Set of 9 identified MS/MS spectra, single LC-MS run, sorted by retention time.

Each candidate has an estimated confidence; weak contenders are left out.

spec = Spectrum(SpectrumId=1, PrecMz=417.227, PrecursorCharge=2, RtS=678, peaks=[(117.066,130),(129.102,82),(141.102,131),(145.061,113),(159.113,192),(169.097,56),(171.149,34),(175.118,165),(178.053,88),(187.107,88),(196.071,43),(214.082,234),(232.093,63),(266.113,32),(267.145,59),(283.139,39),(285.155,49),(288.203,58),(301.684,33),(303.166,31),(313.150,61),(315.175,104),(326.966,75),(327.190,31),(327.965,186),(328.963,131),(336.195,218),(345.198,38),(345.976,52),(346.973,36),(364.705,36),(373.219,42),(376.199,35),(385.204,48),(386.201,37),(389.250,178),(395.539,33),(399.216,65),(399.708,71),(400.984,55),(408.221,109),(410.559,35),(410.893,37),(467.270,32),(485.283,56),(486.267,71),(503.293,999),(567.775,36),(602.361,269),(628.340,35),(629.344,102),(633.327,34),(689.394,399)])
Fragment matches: 117.07 [a2]; 145.06 [b2]; 159.11 [int SV-28]; 169.10 [int SV-18]; 175.12 [y1]; 187.11 [int SV]; 214.08 [b3-18]; 232.09 [b3]; 288.20 [y2]; 301.68 [y5(2+)]; 313.15 [b4-18]; 336.20 [y6-18(2+)]; 345.20 [y6(2+)]; 389.25 [y3]; 408.22 [prec-18(2+)]; 485.28 [y4-18]; 486.27 [y4-17]; 503.29 [y4]; 602.36 [y5]; 689.39 [y6]
Peptide candidates:
* GSSVNTLR (high)
Mods: none | Share of listed intensity explained: 65% | Observed mass: 832.439 Da

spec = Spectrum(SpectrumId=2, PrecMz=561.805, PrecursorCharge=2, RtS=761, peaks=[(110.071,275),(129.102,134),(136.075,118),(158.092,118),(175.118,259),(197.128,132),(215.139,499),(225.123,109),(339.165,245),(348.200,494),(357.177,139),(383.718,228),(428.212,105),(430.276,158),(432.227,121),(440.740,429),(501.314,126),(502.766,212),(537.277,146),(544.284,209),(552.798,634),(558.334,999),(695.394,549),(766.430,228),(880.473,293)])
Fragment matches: 110.07 [immonium H]; 158.09 [y1-17]; 175.12 [y1]; 215.14 [a2]; 225.12 [b2-18]; 339.17 [b3-18]; 348.20 [y7(2+)]; 357.18 [b3]; 383.72 [y8(2+)]; 428.21 [b4]; 430.28 [y4]; 432.23 [y9-17(2+)]; 440.74 [y9(2+)]; 501.31 [y5]; 552.80 [prec-18(2+)]; 558.33 [y6]; 695.39 [y7]; 766.43 [y8]; 880.47 [y9]
Peptide candidates:
* EINAHGAGVVR (high)
Mods: none | Share of listed intensity explained: 86% | Observed mass: 1121.595 Da

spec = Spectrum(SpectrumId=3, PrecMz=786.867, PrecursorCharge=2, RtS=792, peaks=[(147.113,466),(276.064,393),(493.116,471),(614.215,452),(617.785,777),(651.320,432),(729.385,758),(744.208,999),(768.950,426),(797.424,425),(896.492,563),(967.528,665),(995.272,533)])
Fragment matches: 147.11 [y1]; 276.06 [b2]; 493.12 [b4]; 797.42 [y7]; 896.49 [y8]; 967.53 [y9]
Peptide candidates:
* C[Carbamidomethyl]DGC[Carbamidomethyl]IAVHSQQAVK (fairly high)
Mods: carbamidomethylation on C1 and carbamidomethylation on C4 | Share of listed intensity explained: 41% | Observed mass: 1571.719 Da

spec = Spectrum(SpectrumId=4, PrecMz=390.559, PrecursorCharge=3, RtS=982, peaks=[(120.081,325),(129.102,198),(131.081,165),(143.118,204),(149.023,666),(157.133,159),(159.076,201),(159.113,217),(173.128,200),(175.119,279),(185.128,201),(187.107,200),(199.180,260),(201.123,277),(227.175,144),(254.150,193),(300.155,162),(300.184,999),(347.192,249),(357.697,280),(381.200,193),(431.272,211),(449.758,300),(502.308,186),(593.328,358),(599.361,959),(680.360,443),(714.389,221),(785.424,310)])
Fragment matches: 129.10 [y1-18]; 131.08 [a2]; 157.13 [int LA-28]; 159.08 [b2]; 173.13 [int SI-28]; 185.13 [int LA]; 199.18 [int IL-28]; 201.12 [int SI]; 227.18 [int IL]; 254.15 [b3-18]; 300.16 [int LAD]; 300.18 [y6(2+)]; 357.70 [y7(2+)]; 431.27 [y4]; 449.76 [y9(2+)]; 502.31 [y5]; 599.36 [y6]; 714.39 [y7]; 785.42 [y8]
Peptide candidates:
* ASILADPAGARK (high)
Mods: none | Share of listed intensity explained: 64% | Observed mass: 1168.655 Da

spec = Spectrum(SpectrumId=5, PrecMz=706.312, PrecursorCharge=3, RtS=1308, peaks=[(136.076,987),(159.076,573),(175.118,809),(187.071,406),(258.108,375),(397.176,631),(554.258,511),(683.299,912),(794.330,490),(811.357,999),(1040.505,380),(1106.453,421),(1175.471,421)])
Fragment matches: 136.08 [immonium Y]; 159.08 [a2]; 175.12 [y1]; 187.07 [b2]; 258.11 [int QE]; 397.18 [y6-18(2+)]; 554.26 [y4]; 683.30 [y5]; 794.33 [y6-17]; 811.36 [y6]; 1106.45 [b10]; 1175.47 [b11-18]
Peptide candidates:
* DAYSFHADQASLQETYDR (fairly high)
Mods: none | Share of listed intensity explained: 95% | Observed mass: 2115.914 Da

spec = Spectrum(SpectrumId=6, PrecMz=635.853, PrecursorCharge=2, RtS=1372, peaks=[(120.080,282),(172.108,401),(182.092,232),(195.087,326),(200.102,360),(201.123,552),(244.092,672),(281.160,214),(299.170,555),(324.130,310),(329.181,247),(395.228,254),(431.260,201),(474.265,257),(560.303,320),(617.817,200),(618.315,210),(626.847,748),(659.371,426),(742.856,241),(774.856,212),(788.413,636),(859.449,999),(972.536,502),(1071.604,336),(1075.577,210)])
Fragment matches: 172.11 [a2]; 182.09 [b2-18]; 200.10 [b2]; 281.16 [b3-18]; 299.17 [b3]; 395.23 [b4-17]; 431.26 [y4]; 560.30 [y5]; 626.85 [prec-18(2+)]; 659.37 [y6]; 788.41 [y7]; 859.45 [y8]; 972.54 [y9]; 1071.60 [y10]
Peptide candidates:
* QAVLAEVEGQVK (high)
Mods: none | Share of listed intensity explained: 62% | Observed mass: 1269.691 Da

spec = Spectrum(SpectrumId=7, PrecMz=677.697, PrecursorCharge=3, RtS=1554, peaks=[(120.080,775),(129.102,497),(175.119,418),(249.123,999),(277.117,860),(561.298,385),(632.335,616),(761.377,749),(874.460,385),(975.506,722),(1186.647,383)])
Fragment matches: 120.08 [immonium F]; 175.12 [y1]; 249.12 [a2]; 277.12 [b2]; 561.30 [y5]; 632.34 [y6]; 761.38 [y7]; 874.46 [y8]; 975.51 [y9]
Peptide candidates:
* FEAGVVKDPITIEADATVR (fairly high)
Mods: none | Share of listed intensity explained: 87% | Observed mass: 2030.069 Da

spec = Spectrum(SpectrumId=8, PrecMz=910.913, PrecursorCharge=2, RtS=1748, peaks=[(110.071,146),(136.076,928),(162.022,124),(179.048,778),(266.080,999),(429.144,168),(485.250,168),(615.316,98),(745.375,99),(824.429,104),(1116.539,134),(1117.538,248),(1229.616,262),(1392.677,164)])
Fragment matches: 110.07 [immonium H]; 136.08 [immonium Y]; 179.05 [y1]; 266.08 [y2]; 429.14 [y3]; 485.25 [b4]; 615.32 [b10(2+)]; 745.38 [int PLEYEL]; 824.43 [b7]; 1116.54 [b9]; 1229.62 [b10]; 1392.68 [b11]
Peptide candidates:
* TFVHPLEYELYYSC[Carbamidomethyl] (high)
Mods: carbamidomethylation on C14 | Share of listed intensity explained: 92% | Observed mass: 1819.811 Da

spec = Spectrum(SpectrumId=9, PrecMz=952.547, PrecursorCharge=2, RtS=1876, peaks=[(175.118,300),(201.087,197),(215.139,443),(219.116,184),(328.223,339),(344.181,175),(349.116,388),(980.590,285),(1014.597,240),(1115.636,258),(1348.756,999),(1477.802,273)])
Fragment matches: 175.12 [y1]; 201.09 [int AE]; 215.14 [b2]; 328.22 [b3]; 980.59 [y10]; 1348.76 [y14]; 1477.80 [y15]
Peptide candidates:
* TLLVEPAAEGPGILALSPR (fairly high)
Mods: none | Share of listed intensity explained: 70% | Observed mass: 1903.079 Da

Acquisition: Recorded for this sample: material: biological traces on historical clothing; extract: SDS-PAGE single band, trypsin digest. Proteolysis was carried out with trypsin. Mass spectrometer used: Orbitrap Astral.